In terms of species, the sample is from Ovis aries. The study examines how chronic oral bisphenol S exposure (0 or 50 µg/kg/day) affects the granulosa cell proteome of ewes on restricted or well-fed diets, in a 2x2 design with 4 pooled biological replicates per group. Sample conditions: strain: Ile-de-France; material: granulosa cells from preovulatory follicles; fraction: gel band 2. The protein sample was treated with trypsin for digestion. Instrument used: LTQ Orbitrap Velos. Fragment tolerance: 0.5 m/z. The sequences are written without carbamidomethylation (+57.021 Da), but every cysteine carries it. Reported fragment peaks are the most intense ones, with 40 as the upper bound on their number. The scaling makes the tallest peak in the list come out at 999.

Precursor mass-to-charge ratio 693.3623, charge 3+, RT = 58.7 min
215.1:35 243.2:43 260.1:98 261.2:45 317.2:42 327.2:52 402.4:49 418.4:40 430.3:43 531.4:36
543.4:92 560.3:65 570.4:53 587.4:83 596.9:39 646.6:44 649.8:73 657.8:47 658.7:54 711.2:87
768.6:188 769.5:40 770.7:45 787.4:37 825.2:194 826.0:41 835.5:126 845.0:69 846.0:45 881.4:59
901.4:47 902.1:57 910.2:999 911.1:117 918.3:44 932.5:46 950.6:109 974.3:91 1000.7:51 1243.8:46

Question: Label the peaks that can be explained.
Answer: 587.4 y5; 835.5 y7; 418.4 y7^2+; 950.6 y8; 596.9 y10^2+; 646.6 y11^2+; 711.2 y12^2+; 768.6 y13^2+; 825.2 y14^2+; 881.4 y15^2+; 910.2 y16^2+; 974.3 y17^2+; 260.1 b2; 317.2 b3; 430.3 b4; 543.4 b5; 787.4 b7; 1000.7 b9; 570.4 y5-NH3; 932.5 y8-H2O; 402.4 a4

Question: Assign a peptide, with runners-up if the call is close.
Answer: MKGLIDEVNQDFTGRINK
How sure: 0.99
Alternative assignments: none in contention